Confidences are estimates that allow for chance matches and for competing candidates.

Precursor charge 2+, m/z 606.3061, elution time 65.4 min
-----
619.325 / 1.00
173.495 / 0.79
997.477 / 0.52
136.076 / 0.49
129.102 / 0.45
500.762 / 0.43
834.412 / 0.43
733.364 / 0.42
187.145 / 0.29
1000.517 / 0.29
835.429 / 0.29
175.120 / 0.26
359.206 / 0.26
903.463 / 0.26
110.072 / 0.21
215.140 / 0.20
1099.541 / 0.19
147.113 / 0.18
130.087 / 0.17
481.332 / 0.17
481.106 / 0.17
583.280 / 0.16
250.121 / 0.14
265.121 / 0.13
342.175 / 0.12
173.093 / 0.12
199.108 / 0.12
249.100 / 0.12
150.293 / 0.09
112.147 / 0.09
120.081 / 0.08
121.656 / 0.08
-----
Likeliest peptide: ITYTNPYPSR
Probability: 99%
Modified residues: none; Chemical formula: C55H82N14O17; Calculated monoisotopic mass: 1210.5982 Da; Precursor error: -0.5 ppm; Bond coverage: 6 of 9; Protein: Nephrocystin-4 (NPHP4, O75161); Measured neutral mass: 1210.598 Da; Order not fixed by the main ion series: I1-T2, P6-Y7, P8-S9
Fragment annotation: 136.076: immonium Y | 175.120: y1+ | 187.145: a2+ | 215.140: b2+ | 265.121: int(TY) | 342.175: y3-NH3+ | 359.206: y3+ | 619.325: y5+ | 733.364: y6+ | 834.412: y7+ | 997.477: y8+

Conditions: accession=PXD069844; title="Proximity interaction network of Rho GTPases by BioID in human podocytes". This sample is of Homo sapiens origin. Conditions of this sample: material: immortalized podocytes, streptavidin pulldown; treatment: BioID bait Rac1; genotype: wild type. The protease used was trypsin. Acquired on Orbitrap Fusion.